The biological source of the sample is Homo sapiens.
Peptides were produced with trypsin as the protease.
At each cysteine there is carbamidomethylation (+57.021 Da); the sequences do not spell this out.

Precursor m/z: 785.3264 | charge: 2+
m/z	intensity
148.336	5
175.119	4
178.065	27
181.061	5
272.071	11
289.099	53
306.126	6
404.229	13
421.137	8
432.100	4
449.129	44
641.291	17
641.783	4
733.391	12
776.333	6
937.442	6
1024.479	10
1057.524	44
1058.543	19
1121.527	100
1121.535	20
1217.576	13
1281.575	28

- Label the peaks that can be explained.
  y1 175.119 | y4 404.229 | y7 733.391 | y9 937.442 | y10 1024.479 | y11 1121.527 | y12 1281.575 | y12^2 641.291 | b2 289.099 | b3 449.129 | b2-17 272.071 | b3-17 432.100 | a3 421.137 | parent-18^2 776.333

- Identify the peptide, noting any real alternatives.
  CQCPSGM[Oxidation]TLDATGR
Posterior probability: 0.99
Lower-ranked matches: n/a

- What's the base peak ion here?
  It is y11 at m/z 1121.527: the last 11 residues (PSGMTLDATGR), charge 1+.

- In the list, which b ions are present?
  b2 and b3.

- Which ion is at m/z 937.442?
  The signal at m/z 937.442 corresponds to y9, namely the last 9 residues (GMTLDATGR), charge 1+.